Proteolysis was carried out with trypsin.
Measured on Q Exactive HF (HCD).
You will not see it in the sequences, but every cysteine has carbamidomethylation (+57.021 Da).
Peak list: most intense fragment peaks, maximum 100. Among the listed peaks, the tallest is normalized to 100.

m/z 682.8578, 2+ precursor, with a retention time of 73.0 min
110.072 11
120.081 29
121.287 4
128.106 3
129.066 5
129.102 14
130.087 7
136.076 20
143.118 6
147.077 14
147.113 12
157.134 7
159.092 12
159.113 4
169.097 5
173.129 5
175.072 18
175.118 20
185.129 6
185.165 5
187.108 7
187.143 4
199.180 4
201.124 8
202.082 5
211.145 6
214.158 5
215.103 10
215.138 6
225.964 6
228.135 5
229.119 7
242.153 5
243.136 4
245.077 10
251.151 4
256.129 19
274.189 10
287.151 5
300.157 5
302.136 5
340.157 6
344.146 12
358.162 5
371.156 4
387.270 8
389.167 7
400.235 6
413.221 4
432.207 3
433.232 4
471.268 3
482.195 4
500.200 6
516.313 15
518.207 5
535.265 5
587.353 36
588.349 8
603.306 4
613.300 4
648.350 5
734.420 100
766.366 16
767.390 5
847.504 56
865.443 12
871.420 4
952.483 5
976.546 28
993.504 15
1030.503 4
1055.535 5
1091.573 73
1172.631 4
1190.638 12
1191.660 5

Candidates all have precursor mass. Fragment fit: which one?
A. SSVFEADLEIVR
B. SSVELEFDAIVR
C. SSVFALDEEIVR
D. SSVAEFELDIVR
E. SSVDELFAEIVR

E
Matching the b and y ions to the spectrum gives 7 for A, 6 for B, 7 for C, 6 for D and 13 for E.

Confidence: very strong, 99%
Fragment ions: imm F at 120.081, a2 at 147.077, internal SV-CO at 159.113, internal SV-H2O at 169.097, b2 at 175.072, y1 at 175.118, internal SV at 187.108, internal VD at 215.103, internal EL-CO at 215.138, internal EL at 243.136, internal DE at 245.077, b3-H2O at 256.129, y2 at 274.189, internal SVD at 302.136, internal VDE at 344.146, internal DEL at 358.162, b4-H2O at 371.156, y3 at 387.270, b4 at 389.167, b5-H2O at 500.200, y4 at 516.313, b5 at 518.207, y5 at 587.353, y6 at 734.420, y7 at 847.504, y8 at 976.546, y9 at 1091.573, y10-H2O at 1172.631, y10 at 1190.638